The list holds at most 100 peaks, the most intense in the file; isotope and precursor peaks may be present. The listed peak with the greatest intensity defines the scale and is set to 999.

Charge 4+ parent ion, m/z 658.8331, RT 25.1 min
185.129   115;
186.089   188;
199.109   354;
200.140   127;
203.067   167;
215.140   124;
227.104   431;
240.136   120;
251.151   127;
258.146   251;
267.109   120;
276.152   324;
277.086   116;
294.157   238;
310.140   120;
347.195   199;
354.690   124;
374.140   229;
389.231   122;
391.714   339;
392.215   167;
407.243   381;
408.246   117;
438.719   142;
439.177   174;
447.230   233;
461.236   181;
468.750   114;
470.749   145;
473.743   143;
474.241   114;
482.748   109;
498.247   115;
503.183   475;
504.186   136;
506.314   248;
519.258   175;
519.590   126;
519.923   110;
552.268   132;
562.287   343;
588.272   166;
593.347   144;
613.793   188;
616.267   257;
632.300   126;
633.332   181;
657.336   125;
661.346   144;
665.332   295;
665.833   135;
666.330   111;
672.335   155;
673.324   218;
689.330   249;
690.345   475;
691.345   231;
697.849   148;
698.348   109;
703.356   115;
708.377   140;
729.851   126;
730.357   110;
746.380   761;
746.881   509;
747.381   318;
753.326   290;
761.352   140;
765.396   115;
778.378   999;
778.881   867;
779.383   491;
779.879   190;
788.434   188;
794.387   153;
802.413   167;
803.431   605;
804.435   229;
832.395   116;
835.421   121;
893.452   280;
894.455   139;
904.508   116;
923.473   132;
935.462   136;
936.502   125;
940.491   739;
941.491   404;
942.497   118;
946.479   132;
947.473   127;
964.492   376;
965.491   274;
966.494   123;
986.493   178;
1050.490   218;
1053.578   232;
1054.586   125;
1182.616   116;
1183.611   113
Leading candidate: HK[+27.9949]LVSDGQALPEM[+15.9949]EIHLQTNAEK
Probability: 85%
Not ruled out: another sequence or form - 15%
Molecular formula: C112H182N32O39S | Monoisotopic mass: 2631.2963 Da | Neutral mass: 2631.303 Da | Residues whose order the peaks leave open: H1-K2, A21-K23
What each peak is: 347.20: y3, 461.24: y4, 562.29: y5, 690.35: y6, 803.43: y7, 940.49: y8, 470.75: y8(2+), 1053.58: y9, 1182.62: y10, 665.33: y11(2+), 729.85: y12(2+), 778.38: y13(2+), 519.26: y13(3+), 294.16: b2, 407.24: b3, 506.31: b4, 593.35: b5, 708.38: b6, 354.69: b6(2+), 765.40: b7, 893.45: b8, 447.23: b8(2+), 964.49: b9, 482.75: b9(2+), 258.15: y2-18, 672.34: y6-18, 673.32: y6-17, 923.47: y8-17, 633.33: y11-64(2+), 697.85: y12-64(2+), 746.38: y13-64(2+), 389.23: b3-18, 438.72: b8-17(2+), 946.48: b9-18, 473.74: b9-18(2+), 936.50: a9, 185.13: int AL, 186.09: int GQ, 199.11: int PE-28, 203.07: int SD, 227.10: int PE, 251.15: int IH, 277.09: int EM[+15.9949], 374.14: int PEM[+15.9949], 503.18: int PEM[+15.9949]E, 616.27: int PEM[+15.9949]EI, 753.33: int PEM[+15.9949]EIH, 408.25: b3 M+1, 474.24: b9-18(2+) M+1, 504.19: int PEM[+15.9949]E M+1, 519.59: y13(3+) M+1, 519.92: y13(3+) M+2, 665.83: y11(2+) M+1, 666.33: y11(2+) M+2, 691.35: y6 M+1, 698.35: y12-64(2+) M+1, 730.36: y12(2+) M+1, 746.88: y13-64(2+) M+1, 747.38: y13-64(2+) M+2, 778.88: y13(2+) M+1, 779.38: y13(2+) M+2, 779.88: y13(2+) M+3, 804.44: y7 M+1, 894.46: b8 M+1, 941.49: y8 M+1, 942.50: y8 M+2, 965.49: b9 M+1, 966.49: b9 M+2, 1054.59: y9 M+1, 1183.61: y10 M+1

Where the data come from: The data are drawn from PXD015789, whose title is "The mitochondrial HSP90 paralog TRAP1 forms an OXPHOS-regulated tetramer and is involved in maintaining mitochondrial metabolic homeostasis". Sample from Homo sapiens. Experimental condition: strain: HEK293T; material: mitochondrial lysate pull-down; treatment: bait: TRAP1 wild type. Proteins were cut into peptides with trypsin. Acquisition: HCD on Q Exactive.